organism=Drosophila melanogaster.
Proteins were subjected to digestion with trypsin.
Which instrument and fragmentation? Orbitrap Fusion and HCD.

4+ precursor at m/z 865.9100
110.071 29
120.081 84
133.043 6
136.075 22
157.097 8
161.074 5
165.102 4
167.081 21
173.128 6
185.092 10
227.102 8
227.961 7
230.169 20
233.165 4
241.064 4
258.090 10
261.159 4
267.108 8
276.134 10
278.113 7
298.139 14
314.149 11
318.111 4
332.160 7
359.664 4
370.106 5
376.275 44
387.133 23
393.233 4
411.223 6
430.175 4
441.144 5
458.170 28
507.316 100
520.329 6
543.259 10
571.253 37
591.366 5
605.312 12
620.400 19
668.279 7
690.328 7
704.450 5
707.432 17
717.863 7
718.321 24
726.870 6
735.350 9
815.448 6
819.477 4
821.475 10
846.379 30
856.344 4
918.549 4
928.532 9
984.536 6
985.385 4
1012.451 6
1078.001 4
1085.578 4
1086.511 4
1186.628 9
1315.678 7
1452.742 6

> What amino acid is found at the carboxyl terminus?
K = lysine.

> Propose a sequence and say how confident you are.
C[Carbamidomethyl]PEALFQPSFLGMEAC[Carbamidomethyl]GIHETTYNSIMK[TMT6plex]
Est. probability: 99%
Not ruled out: none close

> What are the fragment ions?
  376.28 y1
  507.32 y2
  620.40 y3
  707.43 y4
  821.48 y5
  984.54 y6
  1085.58 y7
  1186.63 y8
  1315.68 y9
  1452.74 y10
  726.87 y10++
  258.09 b2
  387.13 b3
  458.17 b4
  571.25 b5
  718.32 b6
  846.38 b7
  717.86 y10-H2O++
  1012.45 b9-H2O
  133.04 a1
  430.18 a4
  543.26 a5
  690.33 a6
  157.10 int PS-CO
  167.08 int PS-H2O
  185.09 int PS
  227.10 int PE
  233.17 int LF-CO
  261.16 int LF
  267.11 int HE
  276.13 int FQ
  278.11 int YN
  298.14 int PEA
  314.15 int PSF-H2O
  318.11 int GME
  332.16 int PSF
  411.22 int PEAL
  110.07 Imm-H
  120.08 Imm-F
  136.08 Imm-Y
  230.17 whole tag

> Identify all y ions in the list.
y1, y2, y3, y4, y5, y6, y7, y8, y9 and y10.

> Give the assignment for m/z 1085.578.
Identity of m/z 1085.578: y7 - the last 7 residues (TYNSIMK), charge 1+.

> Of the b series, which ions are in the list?
b2, b3, b4, b5, b6 and b7.

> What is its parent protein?
Actin-5C (Act5C, P10987), residues 258 to 285.